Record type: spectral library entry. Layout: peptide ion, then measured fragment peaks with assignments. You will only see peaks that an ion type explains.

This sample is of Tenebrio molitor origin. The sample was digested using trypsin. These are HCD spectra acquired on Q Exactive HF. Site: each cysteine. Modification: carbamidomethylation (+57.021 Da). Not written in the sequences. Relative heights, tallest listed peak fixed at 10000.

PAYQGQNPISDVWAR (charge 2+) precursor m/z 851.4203
136.076;5713 (immonium Y)
141.102;2190 (a2)
169.097;5879 (b2)
175.119;3186 (y1)
246.156;1145 (y2)
332.161;2520 (b3)
432.235;1644 (y3)
460.219;1687 (b4)
531.305;3003 (y4)
645.302;1234 (b6)
733.366;2183 (y6)
759.348;1504 (b7)
943.499;10000 (y8)
1057.549;3843 (y9)
1185.599;1064 (y10)
1242.622;6294 (y11)
1370.682;1715 (y12)
How sure: firm